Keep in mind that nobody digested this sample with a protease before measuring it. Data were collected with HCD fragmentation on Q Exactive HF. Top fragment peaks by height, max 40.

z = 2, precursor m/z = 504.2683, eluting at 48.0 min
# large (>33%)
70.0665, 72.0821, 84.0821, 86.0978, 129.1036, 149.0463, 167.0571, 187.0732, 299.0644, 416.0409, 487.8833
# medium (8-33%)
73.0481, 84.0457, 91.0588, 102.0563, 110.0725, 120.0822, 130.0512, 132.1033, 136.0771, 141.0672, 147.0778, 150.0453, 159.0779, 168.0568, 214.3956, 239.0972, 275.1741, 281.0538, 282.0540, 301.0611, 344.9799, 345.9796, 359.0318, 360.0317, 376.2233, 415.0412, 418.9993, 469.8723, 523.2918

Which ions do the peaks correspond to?
y1 147.0778, y2 275.1741, y3 376.2233, y4 523.2918, b2 187.0732, y1-NH3 130.0512, a2 159.0779, imm(E-H2O) 84.0457, imm(K-NH3) 84.0821, imm(L/I) 86.0978, imm(E) 102.0563, imm(F) 120.0822

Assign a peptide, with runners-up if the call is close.
GEANIFTKQ
Estimated confidence: very high